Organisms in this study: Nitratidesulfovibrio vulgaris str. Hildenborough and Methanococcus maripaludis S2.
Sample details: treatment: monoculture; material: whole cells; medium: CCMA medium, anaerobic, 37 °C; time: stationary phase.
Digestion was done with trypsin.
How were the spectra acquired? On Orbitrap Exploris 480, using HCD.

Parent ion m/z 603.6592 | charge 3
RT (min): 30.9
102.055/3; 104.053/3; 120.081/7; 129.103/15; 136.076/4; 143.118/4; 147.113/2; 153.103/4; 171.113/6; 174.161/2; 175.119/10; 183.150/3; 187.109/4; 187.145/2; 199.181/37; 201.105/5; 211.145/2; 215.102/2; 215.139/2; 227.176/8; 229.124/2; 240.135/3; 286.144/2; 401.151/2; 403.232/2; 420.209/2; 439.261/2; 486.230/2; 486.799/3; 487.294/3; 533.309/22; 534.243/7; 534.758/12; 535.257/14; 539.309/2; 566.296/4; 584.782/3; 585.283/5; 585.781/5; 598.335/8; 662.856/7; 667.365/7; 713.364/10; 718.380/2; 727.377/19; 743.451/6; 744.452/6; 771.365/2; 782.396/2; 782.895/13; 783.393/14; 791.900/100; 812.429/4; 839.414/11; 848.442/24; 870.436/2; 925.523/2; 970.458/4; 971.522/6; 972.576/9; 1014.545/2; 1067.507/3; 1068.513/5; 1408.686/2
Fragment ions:
175.119: y_1
403.232: y_3
566.296: y_4
713.364: y_5
812.429: y_6
925.523: y_7
598.335: y_9++
662.856: y_10++
727.377: y_11++
791.900: y_12++
848.442: y_13++
227.176: b_2
782.895: y_12-H2O++
783.393: y_12-NH3++
199.181: a_2
102.055: imm(E)
120.081: imm(F)
136.076: imm(Y)
Call: LIEEENRLVFYVER, confident
Modified residues: none | Chemical formula: C82H129N21O25 | Monoisotopic mass: 1807.9468 Da | Bonds covered: 11 of 13 | Protein: Large ribosomal subunit protein uL23 (rpl23, Q6LX09) | Protein's organism: Methanococcus maripaludis | Order taken from the database: N6-R7, V12-E13